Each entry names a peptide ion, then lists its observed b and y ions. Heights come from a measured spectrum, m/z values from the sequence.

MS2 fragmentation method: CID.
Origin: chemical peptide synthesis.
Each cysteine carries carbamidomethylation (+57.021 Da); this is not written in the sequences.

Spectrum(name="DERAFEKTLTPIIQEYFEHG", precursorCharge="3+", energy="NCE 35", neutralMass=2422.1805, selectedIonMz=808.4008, mz_array=[245.077, 245.108, 310.145, 342.141, 391.161, 401.178, 455.190, 472.215, 489.209, 489.238, 511.733, 545.780, 568.275, 596.304, 616.801, 619.283, 644.830, 652.273, 667.325, 701.372, 723.867, 748.326, 757.914, 774.391, 781.315, 876.421, 886.465, 902.959, 909.374, 967.997, 976.494, 977.469, 1022.458, 1041.531, 1090.063, 1090.553, 1106.052, 1135.542, 1154.584, 1174.582, 1191.600, 1232.595, 1288.653, 1333.642, 1401.737, 1446.726, 1514.821, 1547.774, 1675.869], intensity_array=[1, 1, 2, 5, 1, 12, 4, 9, 16, 16, 4, 12, 9, 17, 65, 20, 12, 22, 31, 23, 10, 69, 33, 23, 55, 26, 16, 5, 23, 9, 1, 15, 35, 13, 8, 17, 39, 11, 2, 16, 24, 100, 2, 19, 1, 1, 1, 1, 1], assignment=["b2", "y4^2", "b5^2", "y3", "y6^2", "b3", "y7^2", "b4", "y4", "b8^2", "y8^2", "b9^2", "y9^2", "b10^2", "y10^2", "b5", "b11^2", "y5", "y11^2", "b12^2", "y12^2", "b6", "b13^2", "y13^2", "y6", "b7", "b15^2", "y15^2", "y7", "b16^2", "y16^2", "b8", "y8", "b17^2", "y18^2", "b9", "b18^2", "y9", "y19^2", "b19^2", "b10", "y10", "b11", "y11", "b12", "y12", "b13", "y13", "y14"])

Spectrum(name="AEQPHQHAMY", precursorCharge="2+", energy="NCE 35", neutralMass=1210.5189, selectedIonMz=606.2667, mz_array=[182.081, 201.087, 282.132, 313.122, 329.146, 346.162, 393.671, 414.691, 426.198, 442.198, 450.210, 506.227, 515.730, 521.218, 563.257, 649.276, 691.316, 786.335, 828.375, 883.388, 899.412, 1011.447, 1030.452, 1140.489], intensity_array=[3, 4, 1, 10, 9, 1, 5, 7, 1, 5, 46, 23, 100, 10, 9, 5, 4, 5, 7, 42, 21, 2, 2, 1], assignment=["y1", "b2", "b5^2", "y2", "b3", "b6^2", "y6^2", "b7^2", "b4", "y7^2", "b8^2", "y8^2", "b9^2", "y4", "b5", "y5", "b6", "y6", "b7", "y7", "b8", "y8", "b9", "y9"])

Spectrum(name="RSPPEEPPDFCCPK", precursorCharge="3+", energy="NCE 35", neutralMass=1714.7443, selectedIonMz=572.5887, mz_array=[171.100, 219.627, 244.140, 244.166, 282.617, 284.148, 341.193, 348.669, 356.151, 397.196, 404.196, 413.665, 438.246, 445.722, 462.191, 503.235, 510.717, 564.227, 567.289, 575.239, 639.760, 656.785, 688.286, 696.331, 711.295, 736.800, 736.813, 780.329, 785.327, 793.384, 826.322, 890.437, 923.375, 1005.464, 1020.428, 1149.470, 1152.532], intensity_array=[1, 1, 2, 2, 1, 1, 1, 3, 1, 7, 1, 1, 1, 1, 4, 1, 100, 6, 4, 1, 1, 1, 1, 69, 2, 2, 2, 1, 1, 1, 2, 1, 9, 1, 3, 1, 1], assignment=["b3^2", "b4^2", "b2", "y2", "y4^2", "b5^2", "b3", "b6^2", "y5^2", "b7^2", "y3", "y6^2", "b4", "b8^2", "y7^2", "b9^2", "y8^2", "y4", "b5", "y9^2", "y10^2", "b11^2", "y11^2", "b6", "y5", "b12^2", "y12^2", "y13^2", "b13^2", "b7", "y6", "b8", "y7", "b9", "y8", "y9", "b10"])

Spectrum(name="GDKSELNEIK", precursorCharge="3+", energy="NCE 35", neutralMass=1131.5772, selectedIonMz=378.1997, mz_array=[147.113, 173.056, 194.595, 195.123, 252.145, 259.116, 260.197, 308.687, 315.658, 388.183, 389.239, 416.724, 437.201, 480.772, 493.743, 503.282, 517.225, 538.285, 616.366, 630.309, 744.352, 745.409, 832.441, 873.395], intensity_array=[7, 10, 1, 3, 16, 10, 24, 24, 49, 4, 16, 4, 36, 57, 6, 100, 49, 10, 10, 10, 1, 1, 1, 3], assignment=["y1", "b2", "b4^2", "y3^2", "y4^2", "b5^2", "y2", "y5^2", "b6^2", "b4", "y3", "y7^2", "b8^2", "y8^2", "b9^2", "y4", "b5", "y9^2", "y5", "b6", "b7", "y6", "y7", "b8"])

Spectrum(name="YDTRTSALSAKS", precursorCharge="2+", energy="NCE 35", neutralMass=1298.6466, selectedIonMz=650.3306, mz_array=[234.145, 279.098, 305.182, 332.187, 362.667, 380.145, 392.214, 398.185, 454.727, 498.243, 505.298, 511.285, 533.762, 536.246, 568.799, 576.335, 597.809, 637.294, 663.367, 724.326, 764.415, 795.363, 908.447, 920.516, 995.479, 1021.564, 1066.516, 1136.591, 1194.611], intensity_array=[2, 1, 2, 1, 1, 1, 3, 1, 1, 1, 1, 100, 1, 1, 1, 1, 4, 1, 1, 1, 1, 5, 19, 1, 13, 1, 49, 1, 1], assignment=["y2", "b2", "y3", "y7^2", "b6^2", "b3", "y4", "b7^2", "b8^2", "b9^2", "y5", "y10^2", "b10^2", "b4", "y11^2", "y6", "b11^2", "b5", "y7", "b6", "y8", "b7", "b8", "y9", "b9", "y10", "b10", "y11", "b11"])

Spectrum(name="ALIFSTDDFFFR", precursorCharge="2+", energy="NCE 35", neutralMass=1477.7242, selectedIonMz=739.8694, mz_array=[298.213, 322.187, 423.693, 445.281, 469.256, 474.217, 517.733, 532.313, 591.267, 616.324, 633.361, 647.809, 704.351, 731.351, 748.388, 846.378, 863.415, 947.426, 1010.483, 1034.458, 1157.551, 1181.526, 1294.610, 1304.620], intensity_array=[26, 16, 1, 23, 25, 1, 1, 11, 18, 15, 10, 93, 9, 67, 2, 36, 9, 49, 12, 97, 12, 100, 12, 7], assignment=["b3", "y2", "y6^2", "b4", "y3", "y7^2", "y8^2", "b5", "y9^2", "y4", "b6", "y10^2", "y11^2", "y5", "b7", "y6", "b8", "y7", "b9", "y8", "b10", "y9", "y10", "b11"])

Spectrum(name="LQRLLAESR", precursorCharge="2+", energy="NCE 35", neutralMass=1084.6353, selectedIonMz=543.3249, mz_array=[175.119, 242.150, 256.171, 262.151, 288.161, 391.194, 398.251, 422.754, 456.269, 462.231, 486.783, 511.335, 575.315, 624.419, 688.399, 695.456, 824.499, 844.500, 911.531, 972.559], intensity_array=[5, 12, 1, 70, 1, 3, 8, 2, 1, 7, 6, 8, 6, 5, 13, 11, 100, 1, 9, 1], assignment=["y1", "b2", "b4^2", "y2", "y5^2", "y3", "b3", "y7^2", "b8^2", "y4", "y8^2", "b4", "y5", "b5", "y6", "b6", "b7", "y7", "b8", "y8"])

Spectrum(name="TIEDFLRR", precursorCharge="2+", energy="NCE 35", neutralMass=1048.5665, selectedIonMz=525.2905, mz_array=[175.119, 215.139, 296.190, 331.220, 344.182, 353.703, 418.225, 438.235, 444.304, 459.209, 474.767, 591.373, 606.277, 706.399, 719.361, 835.442, 875.462, 948.526], intensity_array=[19, 14, 100, 3, 3, 48, 20, 1, 4, 10, 7, 27, 1, 5, 1, 8, 39, 1], assignment=["y1", "b2", "y4^2", "y2", "b3", "y5^2", "y6^2", "b7^2", "y3", "b4", "y7^2", "y4", "b5", "y5", "b6", "y6", "b7", "y7"])

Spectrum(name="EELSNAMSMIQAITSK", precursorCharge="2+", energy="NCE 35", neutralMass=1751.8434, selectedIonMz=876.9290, mz_array=[259.092, 335.193, 372.177, 446.252, 448.277, 459.209, 519.314, 555.288, 573.251, 644.289, 647.372, 691.344, 747.886, 760.456, 775.329, 812.408, 862.361, 891.497, 978.529, 993.402, 1106.486, 1109.569, 1180.606, 1234.544, 1294.649, 1305.581, 1381.681, 1418.665, 1494.766, 1519.713, 1606.745, 1623.808], intensity_array=[1, 35, 5, 1, 14, 1, 20, 5, 2, 15, 43, 5, 17, 35, 15, 2, 5, 27, 100, 7, 12, 86, 35, 10, 20, 10, 20, 30, 4, 5, 2, 1], assignment=["b2", "y3", "b3", "y8^2", "y4", "b4", "y5", "y10^2", "b5", "b6", "y6", "y13^2", "y14^2", "y7", "b7", "y15^2", "b8", "y8", "y9", "b9", "b10", "y10", "y11", "b11", "y12", "b12", "y13", "b13", "y14", "b14", "b15", "y15"])

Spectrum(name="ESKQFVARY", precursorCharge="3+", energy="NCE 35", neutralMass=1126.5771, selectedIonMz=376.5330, mz_array=[182.081, 205.113, 217.082, 237.121, 254.648, 310.656, 328.182, 338.182, 345.177, 360.190, 409.219, 456.259, 473.235, 473.759, 499.775, 508.288, 620.304, 655.356, 719.372], intensity_array=[1, 3, 1, 1, 8, 1, 7, 28, 1, 4, 100, 2, 1, 1, 1, 12, 1, 1, 1], assignment=["y1", "y3^2", "b2", "b4^2", "y4^2", "b5^2", "y5^2", "y2", "b3", "b6^2", "y3", "y7^2", "b4", "b8^2", "y8^2", "y4", "b5", "y5", "b6"])

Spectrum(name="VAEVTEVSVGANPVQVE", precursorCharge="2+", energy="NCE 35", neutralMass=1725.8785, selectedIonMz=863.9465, mz_array=[247.129, 300.155, 375.187, 399.224, 474.256, 500.271, 571.309, 629.314, 685.352, 728.383, 756.389, 813.410, 815.415, 912.479, 914.483, 971.504, 999.511, 1042.542, 1098.579, 1156.584, 1227.622, 1253.637, 1328.669, 1352.706, 1427.738, 1480.764, 1579.833], intensity_array=[1, 1, 4, 2, 2, 2, 22, 18, 39, 46, 11, 100, 17, 15, 35, 6, 78, 33, 17, 22, 3, 2, 3, 6, 1, 9, 1], assignment=["y2", "b3", "y3", "b4", "y4", "b5", "y5", "b6", "y6", "b7", "y7", "y8", "b8", "y9", "b9", "b10", "y10", "b11", "y11", "b12", "y12", "b13", "y13", "b14", "y14", "b15", "b16"])

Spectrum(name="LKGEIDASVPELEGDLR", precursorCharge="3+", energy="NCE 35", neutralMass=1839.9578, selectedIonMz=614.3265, mz_array=[175.119, 242.186, 271.171, 288.203, 295.151, 299.208, 328.684, 351.693, 364.203, 403.230, 407.719, 416.214, 428.250, 457.253, 460.251, 464.740, 505.779, 514.275, 541.334, 557.791, 570.301, 589.294, 593.309, 626.843, 650.823, 656.361, 691.364, 702.378, 707.365, 719.875, 727.398, 771.886, 777.388, 800.397, 814.430, 831.421, 833.930, 913.499, 928.473, 1010.552, 1027.542, 1114.574, 1139.594, 1185.611, 1252.678], intensity_array=[1, 1, 1, 9, 1, 1, 1, 1, 1, 1, 1, 1, 1, 6, 10, 100, 1, 3, 1, 1, 4, 8, 1, 2, 1, 1, 5, 5, 1, 1, 2, 1, 6, 3, 4, 2, 1, 42, 32, 1, 1, 1, 1, 1, 1], assignment=["y1", "b2", "b5^2", "y2", "y5^2", "b3", "b6^2", "y6^2", "b7^2", "y3", "b8^2", "y7^2", "b4", "b9^2", "y4", "y8^2", "b10^2", "y9^2", "b5", "y10^2", "b11^2", "y5", "y11^2", "b12^2", "y12^2", "b6", "b13^2", "y6", "y13^2", "b14^2", "b7", "y14^2", "b15^2", "y15^2", "b8", "y7", "b16^2", "b9", "y8", "b10", "y9", "y10", "b11", "y11", "b12"])